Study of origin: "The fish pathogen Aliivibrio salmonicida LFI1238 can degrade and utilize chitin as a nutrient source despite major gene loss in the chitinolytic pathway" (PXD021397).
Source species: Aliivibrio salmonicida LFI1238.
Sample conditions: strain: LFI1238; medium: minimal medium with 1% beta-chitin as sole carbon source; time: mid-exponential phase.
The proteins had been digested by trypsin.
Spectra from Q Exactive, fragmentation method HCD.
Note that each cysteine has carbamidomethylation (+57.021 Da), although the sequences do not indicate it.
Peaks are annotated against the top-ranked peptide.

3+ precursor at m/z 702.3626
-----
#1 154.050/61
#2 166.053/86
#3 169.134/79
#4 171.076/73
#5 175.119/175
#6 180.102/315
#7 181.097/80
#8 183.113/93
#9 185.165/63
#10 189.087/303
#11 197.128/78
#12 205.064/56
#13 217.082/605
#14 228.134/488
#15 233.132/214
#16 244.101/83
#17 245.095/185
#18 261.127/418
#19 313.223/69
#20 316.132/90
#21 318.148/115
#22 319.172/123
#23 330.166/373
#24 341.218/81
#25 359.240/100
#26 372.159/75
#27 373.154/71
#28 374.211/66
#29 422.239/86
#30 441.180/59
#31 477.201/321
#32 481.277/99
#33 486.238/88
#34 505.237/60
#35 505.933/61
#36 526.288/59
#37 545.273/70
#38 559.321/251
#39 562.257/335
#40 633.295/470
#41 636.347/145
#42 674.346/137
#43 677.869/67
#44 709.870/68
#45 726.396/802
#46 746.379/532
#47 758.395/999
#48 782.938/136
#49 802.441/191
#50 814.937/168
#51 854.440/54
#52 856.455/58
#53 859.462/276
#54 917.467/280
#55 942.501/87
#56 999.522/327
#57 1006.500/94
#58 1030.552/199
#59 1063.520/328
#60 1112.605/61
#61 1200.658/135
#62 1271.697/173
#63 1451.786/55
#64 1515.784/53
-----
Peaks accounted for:
- 758.395: y14²⁺
- 726.396: y14-CH4SO²⁺
- 217.082: b2
- 330.166: b3
- 477.201: b4
- 189.087: a2
- 917.467: y8
- 559.321: y5
- 1030.552: y9
- 802.441: y7
- 175.119: y1
- 1271.697: y12
- 814.937: y15²⁺
- 636.347: y12²⁺
- 674.346: y6
- 782.938: y15-CH4SO²⁺
- 1200.658: y11
- 359.240: y3
- 316.132: internal PM[Oxidation]A
- 486.238: internal PM[Oxidation]AGL
- 373.154: internal PM[Oxidation]AG
- 709.870: y13²⁺
- 677.869: y13-CH4SO²⁺
- 374.211: internal LM[Oxidation]I
- 526.288: b5-CH4SO
- 1451.786: y14-CH4SO
- 1515.784: y14
Plausible peptides: {"SELM[Oxidation]IPM[Oxidation]AGLIDKDAELAR": 0.99}
Mods: oxidation on M4 and oxidation on M7 | Elemental formula: C89H153N23O31S2 | Monoisotopic mass: 2104.0544 Da | Precursor mass error: +5.5 ppm | Explained intensity: 51% | Protein's organism: Aliivibrio salmonicida | Order taken from the database: S1-E2, G9-L10, A15-E16, L17-A18